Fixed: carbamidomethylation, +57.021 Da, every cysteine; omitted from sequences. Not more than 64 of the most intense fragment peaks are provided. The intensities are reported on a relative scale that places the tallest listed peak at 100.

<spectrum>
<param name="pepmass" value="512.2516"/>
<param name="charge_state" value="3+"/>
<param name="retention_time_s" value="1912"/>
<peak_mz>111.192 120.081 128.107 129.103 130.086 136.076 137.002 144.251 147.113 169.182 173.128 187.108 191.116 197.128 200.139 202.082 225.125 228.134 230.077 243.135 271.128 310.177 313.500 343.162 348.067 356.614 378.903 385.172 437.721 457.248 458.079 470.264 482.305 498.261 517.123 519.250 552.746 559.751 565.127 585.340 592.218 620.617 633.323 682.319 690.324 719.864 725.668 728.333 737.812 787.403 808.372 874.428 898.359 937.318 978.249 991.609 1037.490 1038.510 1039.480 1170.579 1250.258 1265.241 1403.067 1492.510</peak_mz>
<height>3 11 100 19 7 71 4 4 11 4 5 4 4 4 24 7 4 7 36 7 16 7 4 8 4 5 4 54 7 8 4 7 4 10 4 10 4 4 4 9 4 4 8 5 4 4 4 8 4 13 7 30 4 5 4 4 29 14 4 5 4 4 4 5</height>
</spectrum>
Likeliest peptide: [Acetyl]-LDNIYSSDKFYK (0.99)
Theoretical neutral mass: 1533.7351 Da | Intensity explained: 74% | Protein: Apolipoprotein B-100 (APOB, P04114) | Protein positions: 1770-1781 | Precursor neutral mass: 1533.733 Da | Stretches of unproven order: S7-D8
Marked peaks:
120.081  Imm-F
128.107  a(1)
129.103  y(1)-H2O
130.086  y(1)-NH3
136.076  Imm-Y
147.113  y(1)
200.139  int(NI-CO)
202.082  int(DN-CO)
228.134  int(NI)
230.077  int(DN)
243.135  a(2)
271.128  b(2)
310.177  y(2)
343.162  int(DNI)
385.172  b(3)
437.721  y(7)++
457.248  y(3)
470.264  a(4)
498.261  b(4)
519.250  y(8)++
585.340  y(4)
690.324  y(11)++
787.403  y(6)
874.428  y(7)
1037.490  y(8)

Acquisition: The sample originates from Homo sapiens. The proteins underwent trypsin digestion. Fragmented using HCD.